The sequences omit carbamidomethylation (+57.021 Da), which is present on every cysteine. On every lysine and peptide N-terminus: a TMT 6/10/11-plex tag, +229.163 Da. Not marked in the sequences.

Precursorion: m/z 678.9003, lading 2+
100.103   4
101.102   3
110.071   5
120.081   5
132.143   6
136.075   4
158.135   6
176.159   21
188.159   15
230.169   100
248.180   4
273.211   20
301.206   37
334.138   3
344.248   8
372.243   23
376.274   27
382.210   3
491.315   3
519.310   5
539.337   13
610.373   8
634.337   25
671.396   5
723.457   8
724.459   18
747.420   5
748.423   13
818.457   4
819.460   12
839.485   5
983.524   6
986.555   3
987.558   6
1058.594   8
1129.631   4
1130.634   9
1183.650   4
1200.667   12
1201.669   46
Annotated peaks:
- 376.274: y1
- 539.337: y2
- 610.373: y3
- 723.457: y4
- 634.337: b3
- 747.420: b4
- 818.457: b5
- 120.081: F immonium
- 136.075: Y immonium
- 230.169: intact tag
Potential peptides:
1. QFELAYK | 95%
Modifications: only the fixed ones
Formula: C59[13C]8H103N11[15N]2O16
Theoretical neutral mass: 1355.7855 Da
Precursor mass error: +0.4 ppm
Share of listed intensity explained: 39%
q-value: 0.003
From protein: FERM, RhoGEF and pleckstrin domain-containing protein 2 (NEMVEDRAFT_v1g216385, A7SRN5)
Location: 817-823
Protein's organism: Nematostella vectensis
Observed mass: 1355.786 Da

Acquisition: Species: Nematostella vectensis. The protease used was trypsin. Note that the instrument was Q Exactive.